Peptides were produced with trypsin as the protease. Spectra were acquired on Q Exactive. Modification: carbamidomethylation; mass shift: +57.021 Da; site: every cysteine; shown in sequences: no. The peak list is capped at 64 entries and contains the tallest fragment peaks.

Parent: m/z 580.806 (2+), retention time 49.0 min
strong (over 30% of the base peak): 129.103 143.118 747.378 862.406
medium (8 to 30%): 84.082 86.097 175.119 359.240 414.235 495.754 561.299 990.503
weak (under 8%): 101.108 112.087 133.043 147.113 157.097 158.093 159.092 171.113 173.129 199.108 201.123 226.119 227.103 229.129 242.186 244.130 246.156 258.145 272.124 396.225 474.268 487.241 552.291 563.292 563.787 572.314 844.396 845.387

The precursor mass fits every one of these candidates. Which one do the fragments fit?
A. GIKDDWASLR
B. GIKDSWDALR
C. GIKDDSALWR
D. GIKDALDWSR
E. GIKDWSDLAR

E

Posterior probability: 99%
Peak labels: [(175.119, "y(1)"), (246.156, "y(2)"), (359.240, "y(3)"), (474.268, "y(4)"), (561.299, "y(5)"), (747.378, "y(6)"), (862.406, "y(7)"), (990.503, "y(8)"), (495.754, "y(8)^2+"), (552.291, "y(9)^2+"), (171.113, "b(2)"), (414.235, "b(4)"), (158.093, "y(1)-17"), (229.129, "y(2)-17"), (844.396, "y(7)-18"), (845.387, "y(7)-17"), (487.241, "y(8)-17^2+"), (396.225, "b(4)-18"), (143.118, "a(2)"), (242.186, "internal IK"), (244.130, "internal KD"), (84.082, "imm K-17"), (86.097, "imm L/I"), (101.108, "imm K"), (112.087, "imm R-17"), (159.092, "imm W")]